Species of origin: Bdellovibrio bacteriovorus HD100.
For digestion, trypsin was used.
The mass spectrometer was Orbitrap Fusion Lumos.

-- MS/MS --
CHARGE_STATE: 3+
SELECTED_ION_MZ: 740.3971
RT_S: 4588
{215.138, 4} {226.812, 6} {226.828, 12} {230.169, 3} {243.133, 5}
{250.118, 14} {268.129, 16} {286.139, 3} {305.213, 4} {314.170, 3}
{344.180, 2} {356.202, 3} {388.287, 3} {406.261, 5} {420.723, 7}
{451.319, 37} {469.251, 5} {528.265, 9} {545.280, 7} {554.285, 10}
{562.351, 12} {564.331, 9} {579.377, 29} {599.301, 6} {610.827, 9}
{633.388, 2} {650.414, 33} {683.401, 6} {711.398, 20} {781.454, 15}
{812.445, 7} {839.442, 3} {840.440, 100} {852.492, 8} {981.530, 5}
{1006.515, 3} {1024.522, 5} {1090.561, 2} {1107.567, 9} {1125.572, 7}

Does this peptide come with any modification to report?
Yes, namely a TMTpro tag on the N-terminus and a TMTpro tag on K15.

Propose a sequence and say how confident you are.
(tmtpro)-TTGFEPSTLEAMAQK(tmtpro)
Certainty: near certain
Competing matches: none found

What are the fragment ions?
840.440 is b5, 451.319 is y1, 650.414 is y3, 579.377 is y2, 711.398 is b4, 268.129 is internal PST-H2O, 781.454 is y4, 562.351 is y2-NH3, 1107.567 is b8-H2O, 528.265 is internal PSTLE, 564.331 is b3, 852.492 is y5, 1125.572 is b8, 812.445 is a5, 599.301 is internal PSTLEA, 683.401 is a4, 981.530 is y6, 1024.522 is b7, 243.133 is internal LE, 406.261 is b1, 215.138 is internal TL, 305.213 is whole tag, 1006.515 is b7-H2O, 314.170 is internal LEA, 286.139 is internal PST, 344.180 is internal TLE, 633.388 is y3-NH3

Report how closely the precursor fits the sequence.
The mass error is -4.8 ppm, as the calculated m/z is 740.4006.

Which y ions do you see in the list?
y1, y2, y3, y4, y5 and y6.